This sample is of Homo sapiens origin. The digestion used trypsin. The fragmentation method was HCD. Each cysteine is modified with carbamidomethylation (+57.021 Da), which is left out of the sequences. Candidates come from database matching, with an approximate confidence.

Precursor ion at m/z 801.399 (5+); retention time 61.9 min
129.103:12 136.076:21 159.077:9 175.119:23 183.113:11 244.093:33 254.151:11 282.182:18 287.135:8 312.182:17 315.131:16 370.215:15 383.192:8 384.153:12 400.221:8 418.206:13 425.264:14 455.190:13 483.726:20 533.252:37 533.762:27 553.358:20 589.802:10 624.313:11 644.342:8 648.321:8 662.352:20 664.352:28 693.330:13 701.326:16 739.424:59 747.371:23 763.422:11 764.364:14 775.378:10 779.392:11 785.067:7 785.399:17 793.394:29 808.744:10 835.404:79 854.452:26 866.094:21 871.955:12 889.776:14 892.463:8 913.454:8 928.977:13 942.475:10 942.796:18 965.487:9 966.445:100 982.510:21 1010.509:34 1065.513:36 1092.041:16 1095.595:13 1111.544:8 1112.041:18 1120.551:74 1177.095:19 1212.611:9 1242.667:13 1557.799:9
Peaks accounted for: 175.119 y1, 312.182 y2, 425.264 y3, 553.358 y4, 739.424 y6, 370.215 y6²⁺, 854.452 y7, 982.510 y8, 1095.595 y9, 1242.667 y10, 1557.799 y12, 779.392 y12²⁺, 871.955 y14²⁺, 928.977 y15²⁺, 1010.509 y16²⁺, 1092.041 y17²⁺, 1120.551 y18²⁺, 747.371 y18³⁺, 1177.095 y19²⁺, 785.067 y19³⁺, 1212.611 y20²⁺, 808.744 y20³⁺, 866.094 y22³⁺, 889.776 y23³⁺, 913.454 y24³⁺, 693.330 b5, 764.364 b6, 835.404 b7, 418.206 b7²⁺, 966.445 b8, 483.726 b8²⁺, 1065.513 b9, 589.802 b10²⁺, 965.487 y8-NH3, 1111.544 y18-H2O²⁺, 1112.041 y18-NH3²⁺, 624.313 b11-H2O²⁺, 159.077 internal SA, 244.093 internal QD, 287.135 internal SAAG, 315.131 internal AAGD, 136.076 Y immonium, 785.399 y19³⁺ M+1
Possible identities:
#1 [Acetyl]-MEKYVAAMVLSAAGDALGYYNGKWEFLQDGEKIHR [0.99]
Mods: acetylation on the N-terminus
Elemental formula: C181H272N46O53S2
Cleavages seen: 26 of 34
Species: Homo sapiens
Observed mass: 4001.959 Da
Order not fixed by the main ion series: M1-V5, G14-D15, G22-K23, W24-E25, G30-E31